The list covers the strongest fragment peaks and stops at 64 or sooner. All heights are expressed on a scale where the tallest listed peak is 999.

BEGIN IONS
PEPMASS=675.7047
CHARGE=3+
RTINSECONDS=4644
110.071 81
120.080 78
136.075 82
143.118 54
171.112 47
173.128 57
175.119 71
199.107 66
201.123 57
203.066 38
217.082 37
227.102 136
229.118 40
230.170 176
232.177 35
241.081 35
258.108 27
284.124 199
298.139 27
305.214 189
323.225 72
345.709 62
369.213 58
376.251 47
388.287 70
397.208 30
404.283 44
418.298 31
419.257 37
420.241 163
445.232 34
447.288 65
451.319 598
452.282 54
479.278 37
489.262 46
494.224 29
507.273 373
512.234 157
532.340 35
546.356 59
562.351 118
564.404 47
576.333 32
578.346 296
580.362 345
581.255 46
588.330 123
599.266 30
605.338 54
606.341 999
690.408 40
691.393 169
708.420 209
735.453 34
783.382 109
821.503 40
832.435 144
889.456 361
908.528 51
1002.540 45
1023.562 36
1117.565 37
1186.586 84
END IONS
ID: (+304.21)-DSVPEGIDSLQEK(+304.21)
Chance of being right: 0.99
Could also be: none in contention
PTMs: a TMTpro tag on the N-terminus and a TMTpro tag on K13; Chemical formula: C75[13C]14H147N17[15N]4O31; Calculated mass: 2024.0923 Da; Share of listed intensity explained: 78%; Cleavages seen: 11 of 12; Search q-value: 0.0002; Source protein: Long-chain fatty acid transport protein 6 (Slc27a6, E9Q9W4); Protein's organism: Mus musculus; Residues whose order the peaks leave open: P4-E5
Explained peaks: 606.341 b3 | 451.319 y1 | 507.273 b2 | 889.456 b6 | 580.362 y2 | 578.346 a3 | 708.420 y3 | 284.124 internal PEG | 305.214 intact tag | 691.393 y3-17 | 420.241 b1 | 512.234 internal PEGID | 832.435 b5 | 227.102 internal PE | 588.330 b3-18 | 562.351 y2-18 | 1186.586 b9-18 | 199.107 internal PE-28 | 345.709 y3-18^2+ | 173.128 internal SL-28 | 201.123 internal SL | 143.118 internal GI-28 | 908.528 y5 | 171.112 internal GI | 489.262 b2-18 | 1002.540 b7 | 690.408 y3-18 | 229.118 internal ID | 821.503 y4 | 203.066 internal DS | 1117.565 b8 | 479.278 a2 | 1023.562 y6 | 397.208 internal PEGI | 599.266 internal PEGIDS | 258.108 internal QE

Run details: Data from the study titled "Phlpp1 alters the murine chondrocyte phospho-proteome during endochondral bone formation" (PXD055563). This sample is of Mus musculus origin. Sample conditions: material: chondrocytes; extract: total protein (unenriched); fraction: 03. The digestion used trypsin. What were the spectra measured on? Orbitrap Fusion Lumos.